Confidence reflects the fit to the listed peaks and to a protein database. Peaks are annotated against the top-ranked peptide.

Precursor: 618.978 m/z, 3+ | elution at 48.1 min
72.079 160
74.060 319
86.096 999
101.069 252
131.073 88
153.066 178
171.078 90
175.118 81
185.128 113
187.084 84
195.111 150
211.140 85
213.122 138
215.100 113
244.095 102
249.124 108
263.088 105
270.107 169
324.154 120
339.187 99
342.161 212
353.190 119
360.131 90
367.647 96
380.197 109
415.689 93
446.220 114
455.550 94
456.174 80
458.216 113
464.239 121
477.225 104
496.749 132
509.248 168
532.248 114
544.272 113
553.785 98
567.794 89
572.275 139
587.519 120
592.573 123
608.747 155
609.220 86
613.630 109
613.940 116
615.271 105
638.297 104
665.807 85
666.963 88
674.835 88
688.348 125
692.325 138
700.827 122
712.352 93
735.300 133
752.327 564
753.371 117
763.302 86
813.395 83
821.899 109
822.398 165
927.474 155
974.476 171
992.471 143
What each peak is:
| m/z | ion |
|---|---|
| 72.079 | imm V |
| 74.060 | imm T |
| 86.096 | imm L/I |
| 175.118 | y1+ |
| 185.128 | a2+ |
| 195.111 | b2-H2O+ |
| 213.122 | b2+ |
| 324.154 | b3-H2O+ |
| 342.161 | b3+ |
| 380.197 | y7++ |
| 464.239 | y9++ |
| 572.275 | y11++ |
| 688.348 | y6+ |
| 700.827 | y13++ |
| 712.352 | b6+ |
| 813.395 | b7+ |
| 821.899 | y15++ |
| 822.398 | y15++ M+1 |
| 927.474 | y9+ |
Call: (+26.02)-VSEIEQTDPAAAAYHAR
Reliability: 0.85
Alternative assignments: anything else (prob. 0.15)
Monoisotopic mass: 1853.8908 Da
Matched intensity: 38%
Bond coverage: 9 of 16
Taxon: Haloferax mediterranei

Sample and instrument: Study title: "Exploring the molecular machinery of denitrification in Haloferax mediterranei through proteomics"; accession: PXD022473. The sample under study is from Haloferax mediterranei ATCC 33500. The sample: strain: R-4 (ATCC 33500); material: membrane fraction (detergent micelles); genotype: wild type; treatment: anaerobic with 50 mM nitrate (denitrifying); time: 6 days anaerobic incubation; medium: 20% salt water with 0.5% yeast extract; extract: Triton X-100 solubilised membrane proteins; method: reversed-phase peptide LC, positive ESI QTOF, Auto MS/MS. Proteins were digested with trypsin. Ion dissociation was performed by CID.